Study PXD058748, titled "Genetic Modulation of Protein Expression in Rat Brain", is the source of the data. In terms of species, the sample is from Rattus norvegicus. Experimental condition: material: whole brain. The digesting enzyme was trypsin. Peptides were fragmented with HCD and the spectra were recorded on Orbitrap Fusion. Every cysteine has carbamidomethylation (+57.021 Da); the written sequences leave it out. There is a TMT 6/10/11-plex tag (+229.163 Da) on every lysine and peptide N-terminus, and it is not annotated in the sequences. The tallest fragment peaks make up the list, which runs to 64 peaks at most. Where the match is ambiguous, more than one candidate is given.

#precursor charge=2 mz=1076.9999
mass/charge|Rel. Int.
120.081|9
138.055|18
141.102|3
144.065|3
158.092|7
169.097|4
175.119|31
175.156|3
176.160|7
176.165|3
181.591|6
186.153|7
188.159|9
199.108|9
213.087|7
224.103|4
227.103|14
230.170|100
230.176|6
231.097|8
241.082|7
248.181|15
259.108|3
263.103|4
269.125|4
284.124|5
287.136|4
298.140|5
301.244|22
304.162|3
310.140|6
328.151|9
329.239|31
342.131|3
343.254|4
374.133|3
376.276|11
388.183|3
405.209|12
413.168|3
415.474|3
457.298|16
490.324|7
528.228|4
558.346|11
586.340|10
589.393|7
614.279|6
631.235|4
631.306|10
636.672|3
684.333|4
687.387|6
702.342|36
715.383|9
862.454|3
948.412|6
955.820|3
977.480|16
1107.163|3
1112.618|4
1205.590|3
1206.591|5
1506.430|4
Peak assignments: y1 = 175.119; y2 = 304.162; y3 = 405.209; y5 = 631.306; y6 = 702.342; y8 = 948.412; b1 = 329.239; b2 = 457.298; b3 = 586.340; b4 = 715.383; b5 = 862.454; b6 = 977.480; b8 = 1205.590; y1-NH3 = 158.092; y2-NH3 = 287.136; y3-NH3 = 388.183; y5-NH3 = 614.279; y6-H2O = 684.333; a1 = 301.244; a3 = 558.346; a4 = 687.387; int. AP-CO = 141.102; int. AP = 169.097; int. PE-CO = 199.108; int. ET-H2O = 213.087; int. PE = 227.103; int. ET = 231.097; int. FD = 263.103; int. DAP = 284.124; int. APE = 298.140; int. PET-H2O = 310.140; int. PET = 328.151; int. DAPE = 413.168; immonium F = 120.081; cleaved tag = 230.170; b8 iso1 = 1206.591
Putative IDs:
#1 VQEEFDIDMDAPETER, very strong, 99%
Modified residues: only the fixed ones
Formula: C88[13C]4H142N21[15N]O35S
Mass error: +0.9 ppm
Matched intensity: 74%
Backbone bonds with an ion: 12 of 15
Source protein: Calmodulin regulator protein PCP4 (Pcp4, P63055)
Protein positions: 26-41
Protein's organism: Rattus norvegicus
Precursor neutral mass: 2151.985 Da
Order not fixed by the main ion series: I7-D8, M9-D10, P12-E13